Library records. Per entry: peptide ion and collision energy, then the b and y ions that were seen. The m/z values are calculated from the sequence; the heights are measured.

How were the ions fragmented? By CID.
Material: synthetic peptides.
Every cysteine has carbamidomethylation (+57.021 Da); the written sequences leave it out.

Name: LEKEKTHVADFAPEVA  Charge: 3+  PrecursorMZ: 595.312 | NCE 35
{798.407, 100} <b14(2+)>
{685.359, 53} <b12(2+)>
{847.941, 42} <b15(2+)>
{415.219, 8} <y4>
{733.886, 2} <b13(2+)>
{576.306, 2} <b10(2+)>
{189.123, 2} <y2>
{649.841, 2} <b11(2+)>
{771.402, 1} <y14(2+)>
{486.256, 1} <y5>
{483.274, 1} <b8(2+)>
{528.261, 1} <y10(2+)>
{578.785, 1} <y11(2+)>
{633.324, 1} <y6>
{243.134, 1} <b2>
{748.351, 1} <y7>
{518.793, 1} <b9(2+)>
{371.229, 1} <b3>
{628.366, 1} <b5>
{707.354, 1} <y13(2+)>
{819.388, 1} <y8>
{642.833, 1} <y12(2+)>
{433.740, 1} <b7(2+)>
{835.923, 1} <y15(2+)>
{918.457, 1} <y9>
{729.414, 1} <b6>
{318.166, 1} <y3>
{1151.605, 1} <b10>
{965.541, 1} <b8>
{365.211, 1} <b6(2+)>
{500.271, 1} <b4>
{1036.579, 1} <b9>
{1369.711, 1} <b12>
{314.687, 1} <b5(2+)>

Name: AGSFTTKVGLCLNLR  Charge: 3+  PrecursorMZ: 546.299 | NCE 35
{637.866, 100} <y11(2+)>
{711.400, 67} <y12(2+)>
{587.342, 41} <y10(2+)>
{536.818, 31} <y9(2+)>
{754.916, 29} <y13(2+)>
{675.348, 27} <b13(2+)>
{675.361, 27} <y5>
{515.330, 22} <y4>
{472.771, 19} <y8(2+)>
{402.246, 15} <y3>
{338.184, 13} <y5(2+)>
{464.214, 11} <b5>
{481.769, 8} <b10(2+)>
{618.326, 8} <b12(2+)>
{394.726, 7} <y6(2+)>
{423.237, 7} <y7(2+)>
{845.466, 7} <y7>
{693.357, 7} <b7>
{363.166, 7} <b4>
{783.427, 7} <y14(2+)>
{561.784, 6} <b11(2+)>
{792.425, 5} <b8>
{216.098, 5} <b3>
{849.446, 4} <b9>
{962.531, 4} <b10>
{565.262, 4} <b6>
{396.716, 3} <b8(2+)>
{731.890, 3} <b14(2+)>
{944.535, 3} <y8>
{788.445, 3} <y6>
{425.227, 2} <b9(2+)>
{175.119, 2} <y1>
{288.203, 2} <y2>
{258.169, 2} <y4(2+)>
{347.182, 1} <b7(2+)>
{1122.561, 1} <b11>
{1235.645, 1} <b12>
{1072.630, 1} <y9>

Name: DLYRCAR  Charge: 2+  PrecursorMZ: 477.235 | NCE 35
{419.721, 100} <y6(2+)>
{708.313, 11} <b5>
{779.350, 4} <b6>
{406.187, 3} <y3>
{354.660, 3} <b5(2+)>
{175.119, 3} <y1>
{363.179, 3} <y5(2+)>
{229.118, 2} <b2>
{548.283, 1} <b4>
{392.182, 1} <b3>
{390.179, 1} <b6(2+)>
{246.156, 1} <y2>
{281.648, 1} <y4(2+)>
{562.288, 1} <y4>
{725.351, 1} <y5>

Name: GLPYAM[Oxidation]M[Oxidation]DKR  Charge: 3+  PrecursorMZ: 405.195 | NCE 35
{522.236, 100} <y8(2+)>
{171.113, 7} <b2>
{473.710, 2} <y7(2+)>
{303.214, 1} <y2>
{392.178, 1} <y6(2+)>
{520.233, 1} <b9(2+)>
{356.659, 1} <y5(2+)>
{268.166, 1} <b3>
{175.119, 1} <y1>
{152.111, 1} <y2(2+)>
{502.266, 1} <b5>
{431.229, 1} <b4>
{578.778, 1} <y9(2+)>
{712.312, 1} <y5>
{209.624, 1} <y3(2+)>
{565.276, 1} <y4>
{911.364, 1} <b8>
{796.337, 1} <b7>
{418.241, 1} <y3>
{283.142, 1} <y4(2+)>
{649.301, 1} <b6>

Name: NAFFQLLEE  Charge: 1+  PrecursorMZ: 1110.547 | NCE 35
{963.493, 100} <b8>
{721.367, 61} <b6>
{834.451, 50} <b7>
{778.398, 23} <y6>
{631.330, 11} <y5>
{480.224, 6} <b4>
{608.283, 5} <b5>
{333.156, 5} <b3>
{925.467, 3} <y7>
{390.187, 1} <y3>
{503.271, 1} <y4>

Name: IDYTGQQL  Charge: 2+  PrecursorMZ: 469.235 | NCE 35
{493.229, 100} <b4>
{806.368, 89} <b7>
{445.241, 82} <y4>
{678.309, 71} <b6>
{546.288, 57} <y5>
{392.182, 52} <b3>
{260.160, 50} <y2>
{709.352, 16} <y6>
{550.251, 13} <b5>
{388.219, 12} <y3>
{229.118, 12} <b2>
{824.378, 5} <y7>
{132.102, 1} <y1>

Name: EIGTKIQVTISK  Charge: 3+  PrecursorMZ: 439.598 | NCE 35
{537.830, 100} <y10(2+)>
{458.795, 35} <y8(2+)>
{547.345, 15} <y5>
{448.277, 10} <y4>
{509.319, 6} <y9(2+)>
{675.404, 4} <y6>
{347.229, 4} <y3>
{529.298, 2} <b5>
{274.176, 2} <y5(2+)>
{243.134, 2} <b2>
{234.145, 1} <y2>
{321.695, 1} <b6(2+)>
{642.382, 1} <b6>
{401.203, 1} <b4>
{385.724, 1} <b7(2+)>
{147.113, 1} <y1>
{265.153, 1} <b5(2+)>
{594.372, 1} <y11(2+)>
{542.324, 1} <b10(2+)>
{788.488, 1} <y7>
{585.840, 1} <b11(2+)>
{174.118, 1} <y3(2+)>
{869.509, 1} <b8>
{770.441, 1} <b7>

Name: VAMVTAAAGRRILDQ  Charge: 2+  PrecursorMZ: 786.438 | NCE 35
{713.403, 100} <b14(2+)>
{542.806, 2} <b11(2+)>
{655.890, 2} <b13(2+)>
{644.344, 1} <b7>
{644.373, 1} <y5>
{599.348, 1} <b12(2+)>
{928.503, 1} <b10>
{928.532, 1} <y8>
{736.904, 1} <y14(2+)>
{302.153, 1} <b3>
{635.865, 1} <y12(2+)>
{701.385, 1} <y13(2+)>
{999.569, 1} <y9>
{586.331, 1} <y11(2+)>
{573.307, 1} <b6>
{535.807, 1} <y10(2+)>
{401.222, 1} <b4>
{857.495, 1} <y7>
{1425.799, 1} <b14>
{262.103, 1} <y2>
{800.474, 1} <y6>
{772.402, 1} <b9>
{488.271, 1} <y4>
{375.187, 1} <y3>
{500.288, 1} <y9(2+)>
{1171.654, 1} <y11>
{1070.607, 1} <y10>
{502.269, 1} <b5>
{464.755, 1} <b10(2+)>
{464.770, 1} <y8(2+)>
{1084.604, 1} <b11>
{429.251, 1} <y7(2+)>
{1310.773, 1} <b13>
{1197.688, 1} <b12>
{1270.723, 1} <y12>
{1472.800, 1} <y14>
{1401.763, 1} <y13>

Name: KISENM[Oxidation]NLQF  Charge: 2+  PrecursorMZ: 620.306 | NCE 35
{537.766, 100} <b9(2+)>
{946.466, 54} <b8>
{473.737, 36} <b8(2+)>
{294.145, 16} <y2>
{833.382, 14} <b7>
{521.272, 13} <y4>
{1074.525, 11} <b9>
{458.261, 9} <b4>
{719.339, 6} <b6>
{998.425, 6} <y8>
{242.186, 6} <b2>
{782.350, 5} <y6>
{417.195, 3} <b7(2+)>
{911.393, 3} <y7>
{329.218, 3} <b3>
{407.229, 2} <y3>
{572.304, 2} <b5>
{668.307, 2} <y5>
{360.173, 1} <b6(2+)>
{1111.509, 1} <y9>

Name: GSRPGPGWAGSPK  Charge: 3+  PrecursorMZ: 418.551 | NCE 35
{433.717, 100} <b9(2+)>
{398.198, 73} <b8(2+)>
{398.215, 73} <b4>
{459.256, 53} <y5>
{388.219, 48} <y4>
{323.171, 23} <y6(2+)>
{477.246, 22} <y10(2+)>
{305.159, 17} <b7(2+)>
{609.310, 15} <b7>
{645.336, 10} <y6>
{276.648, 9} <b6(2+)>
{400.208, 9} <y8(2+)>
{301.162, 8} <b3>
{455.236, 7} <b5>
{702.357, 6} <y7>
{230.132, 6} <y5(2+)>
{505.744, 6} <b11(2+)>
{555.296, 4} <y11(2+)>
{795.390, 4} <b8>
{462.228, 3} <b10(2+)>
{244.166, 3} <y2>
{331.198, 3} <y3>
{228.122, 2} <b5(2+)>
{554.270, 1} <b12(2+)>
{147.113, 1} <y1>
{199.611, 1} <b4(2+)>
{351.682, 1} <y7(2+)>
{145.061, 1} <b2>
{428.719, 1} <y9(2+)>
{799.410, 1} <y8>
{598.812, 1} <y12(2+)>
{552.289, 1} <b6>
{856.431, 1} <y9>
{166.102, 1} <y3(2+)>
{151.085, 1} <b3(2+)>
{1010.480, 1} <b11>
{194.613, 1} <y4(2+)>
{953.484, 1} <y10>

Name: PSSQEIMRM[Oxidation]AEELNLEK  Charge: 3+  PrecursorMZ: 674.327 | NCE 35
{962.461, 100} <y16(2+)>
{642.309, 60} <b6>
{638.787, 56} <b11(2+)>
{811.400, 42} <y13(2+)>
{746.879, 32} <y12(2+)>
{875.429, 30} <y14(2+)>
{624.816, 24} <y10(2+)>
{690.336, 23} <y11(2+)>
{874.452, 21} <y7>
{616.366, 20} <y5>
{745.409, 19} <y6>
{873.413, 17} <b15(2+)>
{703.308, 17} <b12(2+)>
{574.265, 15} <b10(2+)>
{816.871, 14} <b14(2+)>
{773.350, 14} <b7>
{759.850, 14} <b13(2+)>
{937.935, 14} <b16(2+)>
{503.282, 11} <y4>
{529.225, 11} <b5>
{945.489, 10} <y8>
{546.766, 9} <y9(2+)>
{465.229, 8} <b8(2+)>
{538.747, 8} <b9(2+)>
{929.451, 8} <b8>
{389.239, 6} <y3>
{400.183, 5} <b4>
{276.155, 5} <y2>
{1092.524, 4} <y9>
{373.208, 4} <y6(2+)>
{473.248, 4} <y8(2+)>
{1147.523, 3} <b10>
{272.124, 2} <b3>
{1076.486, 2} <b9>
{1405.609, 1} <b12>
{252.145, 1} <y4(2+)>
{195.123, 1} <y3(2+)>
{1276.566, 1} <b11>
{1248.625, 1} <y10>
{1492.750, 1} <y12>
{1632.736, 1} <b14>

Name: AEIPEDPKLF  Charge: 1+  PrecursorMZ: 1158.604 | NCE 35
{504.318, 100} <y4>
{845.440, 48} <y7>
{993.525, 42} <b9>
{958.524, 34} <y8>
{655.293, 6} <b6>
{880.441, 5} <b8>
{619.345, 3} <y5>
{407.265, 3} <y3>
{748.388, 1} <y6>
{752.346, 1} <b7>
{1087.567, 1} <y9>
{540.266, 1} <b5>
{411.224, 1} <b4>

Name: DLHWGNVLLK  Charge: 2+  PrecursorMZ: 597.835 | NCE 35
{483.780, 100} <y8(2+)>
{829.493, 54} <y7>
{643.414, 30} <y6>
{366.177, 21} <b3>
{540.322, 17} <y9(2+)>
{935.473, 10} <b8>
{552.257, 9} <b4>
{1048.557, 8} <b9>
{822.389, 6} <b7>
{966.552, 4} <y8>
{260.197, 3} <y2>
{373.281, 3} <y3>
{586.392, 2} <y5>
{723.321, 1} <b6>
{609.278, 1} <b5>
{472.349, 1} <y4>
{468.240, 1} <b8(2+)>
{322.211, 1} <y6(2+)>
{229.118, 1} <b2>
{415.250, 1} <y7(2+)>
{305.143, 1} <b5(2+)>
{362.164, 1} <b6(2+)>

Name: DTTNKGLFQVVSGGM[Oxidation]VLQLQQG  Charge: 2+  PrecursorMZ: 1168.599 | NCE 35
{1133.562, 100} <y11>
{1203.637, 89} <b11>
{1104.568, 48} <b10>
{1131.083, 47} <b21(2+)>
{1232.630, 41} <y12>
{1290.669, 34} <b12>
{1763.900, 26} <b17>
{785.452, 25} <y7>
{1046.530, 24} <y10>
{1005.500, 23} <b9>
{1459.757, 21} <y14>
{1331.699, 20} <y13>
{1067.054, 20} <b20(2+)>
{877.441, 20} <b8>
{1650.816, 19} <b16>
{1891.958, 17} <b18>
{1606.826, 15} <y15>
{730.373, 15} <b7>
{1003.025, 13} <b19(2+)>
{573.299, 11} <y5>
{1347.690, 11} <b13>
{686.383, 11} <y6>
{989.508, 11} <y9>
{1551.747, 10} <b15>
{1060.562, 9} <y20(2+)>
{1776.931, 6} <y17>
{1111.086, 6} <y21(2+)>
{1404.712, 6} <b14>
{445.241, 5} <y4>
{1010.038, 5} <y19(2+)>
{946.483, 5} <b18(2+)>
{932.487, 4} <y8>
{953.017, 4} <y18(2+)>
{560.267, 4} <b5>
{674.349, 3} <b13(2+)>
{602.322, 3} <b11(2+)>
{882.453, 2} <b17(2+)>
{617.289, 2} <b6>
{776.377, 1} <b15(2+)>
{1719.910, 1} <y16>
{332.156, 1} <y3>
{432.173, 1} <b4>
{1905.026, 1} <y18>